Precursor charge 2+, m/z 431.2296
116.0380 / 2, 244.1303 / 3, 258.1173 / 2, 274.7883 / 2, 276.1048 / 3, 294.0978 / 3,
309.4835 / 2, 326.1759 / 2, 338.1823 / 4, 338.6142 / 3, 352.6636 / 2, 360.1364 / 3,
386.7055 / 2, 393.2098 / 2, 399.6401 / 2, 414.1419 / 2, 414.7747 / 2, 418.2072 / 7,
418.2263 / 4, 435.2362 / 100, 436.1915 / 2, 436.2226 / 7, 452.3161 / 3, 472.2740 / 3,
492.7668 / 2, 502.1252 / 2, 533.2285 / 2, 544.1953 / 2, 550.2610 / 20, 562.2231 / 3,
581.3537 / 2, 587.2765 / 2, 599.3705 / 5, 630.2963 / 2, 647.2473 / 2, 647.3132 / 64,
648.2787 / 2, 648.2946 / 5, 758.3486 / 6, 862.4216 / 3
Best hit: LTPDPYR
Confidence in the match: near certain, 98%
Mods: none
Formula: C39H60N10O12
Calculated monoisotopic mass: 860.4392 Da
Mass error: +6.3 ppm
Matched intensity: 68%
Bonds covered: 4 of 6
Source protein: Protein SON (Son, Q9QX47)
Location: 953-959
Neutral mass: 860.445 Da
Order taken from the database: L1-T2, Y6-R7
Fragment matches: 435.2362 [y3] | 647.3132 [y5] | 550.2610 [y4] | 418.2072 [y3-NH3] | 338.1823 [y2] | 533.2285 [y4-NH3] | 630.2963 [y5-NH3]

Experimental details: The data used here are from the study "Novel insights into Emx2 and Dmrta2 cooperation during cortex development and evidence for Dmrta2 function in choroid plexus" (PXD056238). The sample material stems from Mus musculus. The peptides result from digestion with trypsin. The data come from timsTOF Pro.